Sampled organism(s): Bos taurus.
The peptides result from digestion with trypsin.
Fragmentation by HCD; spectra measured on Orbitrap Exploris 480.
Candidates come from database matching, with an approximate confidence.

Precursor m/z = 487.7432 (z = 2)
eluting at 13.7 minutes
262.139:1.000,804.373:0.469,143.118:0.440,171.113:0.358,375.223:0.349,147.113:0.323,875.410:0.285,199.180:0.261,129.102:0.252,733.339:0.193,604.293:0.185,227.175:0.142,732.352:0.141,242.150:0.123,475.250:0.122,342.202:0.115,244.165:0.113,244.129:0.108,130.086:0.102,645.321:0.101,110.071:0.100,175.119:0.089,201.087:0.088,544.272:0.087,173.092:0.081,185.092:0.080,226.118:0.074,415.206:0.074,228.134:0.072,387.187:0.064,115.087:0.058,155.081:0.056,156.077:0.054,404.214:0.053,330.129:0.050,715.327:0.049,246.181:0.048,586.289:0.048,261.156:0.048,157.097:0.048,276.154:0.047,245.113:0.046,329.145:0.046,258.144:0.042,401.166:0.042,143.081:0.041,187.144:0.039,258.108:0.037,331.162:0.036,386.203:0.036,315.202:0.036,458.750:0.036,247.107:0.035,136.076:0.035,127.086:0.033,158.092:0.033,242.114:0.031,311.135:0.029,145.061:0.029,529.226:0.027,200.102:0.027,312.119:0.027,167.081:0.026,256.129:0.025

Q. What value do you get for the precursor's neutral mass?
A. 973.472 Da, from (m/z − 1.00728) × 2.

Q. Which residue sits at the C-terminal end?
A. Lysine, i.e. K.

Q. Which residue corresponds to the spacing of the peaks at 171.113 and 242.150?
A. Between the peaks lies a gap of 71.037, matching alanine (A), for which the residue mass is 71.037.

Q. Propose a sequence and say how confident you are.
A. VAAEEAQEK [confident, 99%]

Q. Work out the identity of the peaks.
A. int AA-CO 115.087; y1-H2O 129.102; y1-NH3 130.086; int AA 143.081; a2 143.118; y1 147.113; b2 171.113; int AE-CO 173.092; int AQ 200.102; int AE 201.087; b3 242.150; int QE 258.108; y2-H2O 258.144; y2 276.154; int EAQ-H2O 311.135; int AEE-H2O 312.119; int EAQ 329.145; int AEE 330.129; y3-H2O 386.203; y3-NH3 387.187; int AAEE 401.166; y3 404.214; y4 475.250; y5 604.293; y6-H2O 715.327; y6 733.339; y7 804.373; y8 875.410

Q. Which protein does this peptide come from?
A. S-arrestin (SAG, P08168), residues 259 to 267.